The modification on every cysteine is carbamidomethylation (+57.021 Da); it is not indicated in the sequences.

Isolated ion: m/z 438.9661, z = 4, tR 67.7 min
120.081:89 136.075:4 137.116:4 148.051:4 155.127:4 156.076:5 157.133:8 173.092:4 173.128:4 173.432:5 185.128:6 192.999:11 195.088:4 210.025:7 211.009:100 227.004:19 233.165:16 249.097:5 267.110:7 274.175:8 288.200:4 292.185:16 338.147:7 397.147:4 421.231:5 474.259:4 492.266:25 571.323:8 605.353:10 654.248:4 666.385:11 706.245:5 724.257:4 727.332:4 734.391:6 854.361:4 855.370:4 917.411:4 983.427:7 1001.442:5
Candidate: FLQEHGSDSFLAEHK[Label:13C(6)15N(2)]
Estimated probability: 90%
Elemental formula: C72[13C]6H113N19[15N]2O25
Monoisotopic mass: 1751.8358 Da
Protein match: Peptidyl-prolyl cis-trans isomerase FKBP3 (FKBP3, Q00688)
Residues: 28-42
Taxon: Homo sapiens
Observed mass: 1751.835 Da
Order taken from the database: F1-S9
Marked peaks:
155.13  y1 +K[Label:13C(6)15N(2)]
292.19  y2 +H
421.23  y3 +E
492.27  y4 +A
605.35  y5 +L
1001.44  b9
137.12  y1-H2O
274.18  y2-H2O
474.26  y4-H2O
983.43  b9-H2O
233.17  a2
338.15  AEH internal
397.15  HGSD internal
120.08  Imm-F

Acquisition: Sample source (organism): Homo sapiens. Triplex SILAC HEK293T, PP7-tagged RNA baits captured with PCP-3xFLAG on M2 FLAG beads; on-bead DTT reduction and trypsin digestion; 50 cm PepMap C18 nano-LC, 180 min gradient; Orbitrap Fusion. Recorded for this sample: strain: HEK293T; material: cells; extract: FLAG pull-down of PP7-tagged RNA. Digested with trypsin. The peptide ions were fragmented by HCD; the mass spectrometer was Orbitrap Fusion.